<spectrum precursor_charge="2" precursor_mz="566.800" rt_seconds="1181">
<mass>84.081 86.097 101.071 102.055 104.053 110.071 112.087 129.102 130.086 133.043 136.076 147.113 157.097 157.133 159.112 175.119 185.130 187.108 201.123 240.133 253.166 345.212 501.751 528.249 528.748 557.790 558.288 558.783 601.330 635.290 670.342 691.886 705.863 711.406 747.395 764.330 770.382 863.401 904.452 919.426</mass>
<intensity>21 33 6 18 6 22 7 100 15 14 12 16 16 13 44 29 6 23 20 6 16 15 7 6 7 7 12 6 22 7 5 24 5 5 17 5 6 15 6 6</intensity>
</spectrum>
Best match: IRVENVC[+57.0215]SR
Conf.: very high
Modified residues: carbamidomethylation on C7; Formula: C45H81N17O15S; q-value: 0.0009; Species: Nasonia vitripennis
Matched peaks:
| m/z | ion |
|---|---|
| 86.10 | L/I immonium |
| 102.06 | E immonium |
| 112.09 | R-NH3 immonium |
| 133.04 | C(cam) immonium |
| 175.12 | y1 |
| 253.17 | b2-NH3 |
| 557.79 | parent-H2O++ |
| 558.29 | parent-NH3++ |
| 635.29 | y5 |
| 711.41 | b6 |
| 764.33 | y6 |
| 863.40 | y7 |

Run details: The sample derives from Nasonia vitripennis. Digested with trypsin. Source instrument: Q Exactive HF.